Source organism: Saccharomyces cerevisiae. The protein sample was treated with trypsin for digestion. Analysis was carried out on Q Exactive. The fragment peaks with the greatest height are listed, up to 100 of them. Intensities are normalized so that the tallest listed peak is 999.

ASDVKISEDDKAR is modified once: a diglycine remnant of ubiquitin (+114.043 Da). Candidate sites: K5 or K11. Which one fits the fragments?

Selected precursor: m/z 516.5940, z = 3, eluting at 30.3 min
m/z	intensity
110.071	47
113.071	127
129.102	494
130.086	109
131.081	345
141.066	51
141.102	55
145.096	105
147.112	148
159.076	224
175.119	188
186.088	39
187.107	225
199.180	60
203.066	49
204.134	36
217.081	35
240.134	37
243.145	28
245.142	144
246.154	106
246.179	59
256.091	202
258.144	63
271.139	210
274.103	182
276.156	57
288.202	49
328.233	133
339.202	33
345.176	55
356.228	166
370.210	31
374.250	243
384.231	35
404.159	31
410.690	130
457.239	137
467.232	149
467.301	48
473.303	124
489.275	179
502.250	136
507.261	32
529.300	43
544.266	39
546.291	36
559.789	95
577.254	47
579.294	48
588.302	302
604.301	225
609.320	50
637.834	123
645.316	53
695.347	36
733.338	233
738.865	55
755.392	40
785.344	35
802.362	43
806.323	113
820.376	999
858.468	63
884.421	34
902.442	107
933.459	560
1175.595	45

Judged by y3+ at 374.250, y7+ at 820.376 and y8+ at 933.459, the fit is to K5 and not to K11. Modified at K5: ASDVK[GG]ISEDDKAR.

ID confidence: highly likely, 90%
Peak assignments: 131.081 = a2+, 141.066 = b2-H2O+, 159.076 = b2+, 175.119 = y1+, 203.066 = internal SD, 217.081 = internal SE, 245.142 = y4++, 246.154 = y2+, 256.091 = b3-H2O+, 274.103 = b3+, 328.233 = internal K[GG]I-CO, 356.228 = internal K[GG]I, 374.250 = y3+, 410.690 = y7++, 457.239 = internal DVK[GG], 467.232 = y8++, 489.275 = y4+, 544.266 = internal SDVK[GG], 579.294 = y9-H2O++, 588.302 = y9++, 604.301 = y5+, 637.834 = y10++, 695.347 = y11++, 733.338 = y6+, 738.865 = y12++, 802.362 = y7-H2O+, 820.376 = y7+, 933.459 = y8+, 1175.595 = y9+